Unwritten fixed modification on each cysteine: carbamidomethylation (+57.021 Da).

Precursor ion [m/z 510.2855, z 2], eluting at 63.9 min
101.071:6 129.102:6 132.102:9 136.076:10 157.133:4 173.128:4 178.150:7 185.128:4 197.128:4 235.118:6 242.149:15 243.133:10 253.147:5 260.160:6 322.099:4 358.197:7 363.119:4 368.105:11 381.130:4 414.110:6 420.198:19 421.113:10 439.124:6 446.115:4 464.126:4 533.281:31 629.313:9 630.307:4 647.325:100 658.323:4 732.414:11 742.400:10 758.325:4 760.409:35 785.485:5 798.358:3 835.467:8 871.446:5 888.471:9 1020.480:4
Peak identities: y1 = 132.102 | y2 = 260.160 | b2 = 235.118 | b4 = 420.198 | b5 = 533.281 | b6 = 647.325 | b7 = 760.409 | b8 = 888.471 | y2-H2O = 242.149 | y2-NH3 = 243.133 | b6-H2O = 629.313 | b7-H2O = 742.400 | b8-NH3 = 871.446 | a7 = 732.414 | int. AL-CO = 157.133 | int. AL = 185.128 | imm. Q = 101.071
Putative IDs:
1. HPNALNLQL (confidence 0.99)
Molecular formula: C45H74N14O13 | Monoisotopic mass: 1018.5560 Da | Intensity explained: 70% | Bond coverage: 6 of 8 | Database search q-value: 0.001 | Protein: Anaphase-promoting complex subunit 1 (ANAPC1, Q9H1A4) | Measured neutral mass: 1018.556 Da

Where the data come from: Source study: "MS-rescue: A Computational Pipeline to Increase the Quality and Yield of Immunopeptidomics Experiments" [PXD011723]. The origin of the sample is Homo sapiens. Digestion protocol: none (no protease). The data come from Orbitrap Fusion Lumos.